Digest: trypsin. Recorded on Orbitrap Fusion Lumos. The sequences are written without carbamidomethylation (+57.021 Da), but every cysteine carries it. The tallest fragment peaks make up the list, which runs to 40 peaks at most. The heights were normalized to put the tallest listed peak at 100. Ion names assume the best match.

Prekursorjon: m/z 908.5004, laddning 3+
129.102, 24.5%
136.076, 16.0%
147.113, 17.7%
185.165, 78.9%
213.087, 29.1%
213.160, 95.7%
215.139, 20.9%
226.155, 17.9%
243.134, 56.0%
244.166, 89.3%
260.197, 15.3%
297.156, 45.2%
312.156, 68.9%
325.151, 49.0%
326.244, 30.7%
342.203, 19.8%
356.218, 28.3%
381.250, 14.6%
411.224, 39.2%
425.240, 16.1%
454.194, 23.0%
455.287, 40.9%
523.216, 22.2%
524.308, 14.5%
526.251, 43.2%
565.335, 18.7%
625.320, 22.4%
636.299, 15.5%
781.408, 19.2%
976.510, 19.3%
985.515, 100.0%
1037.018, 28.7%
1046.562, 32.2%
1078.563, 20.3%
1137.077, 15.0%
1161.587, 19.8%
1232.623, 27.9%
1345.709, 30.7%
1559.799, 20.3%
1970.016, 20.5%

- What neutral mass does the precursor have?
  2722.479 Da [(m/z − 1.00728) × 3].

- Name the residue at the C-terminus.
  K, lysine.

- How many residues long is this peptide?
  25 amino acid residues.

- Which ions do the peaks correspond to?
  129.102: y1-H2O
136.076: Y immonium
147.113: y1
185.165: a2
213.087: int(PD)
213.160: b2
215.139: int(LE-CO)
243.134: int(LE)
260.197: y2
312.156: int(VPD)
326.244: b3
356.218: int(ILE)
411.224: int(VPDV)
455.287: b4
526.251: int(PDVVD)
565.335: y5
625.320: int(PDVVDV)
781.408: y7
976.510: y18-H2O++
985.515: y18++
1046.562: y9
1078.563: y20++
1161.587: y10
1232.623: y11
1345.709: y12
1559.799: y14
1970.016: y18

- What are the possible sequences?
  VILEISVPDVVDVLADHKTDAAYLK
Match probability: 0.99

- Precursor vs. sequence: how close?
  Using the theoretical m/z of 908.5004, one obtains an error of 0.0 ppm.

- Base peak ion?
  The peak at m/z 985.515 belongs to y18++, i.e. the last 18 residues (PDVVDVLADHKTDAAYLK), charge 2+.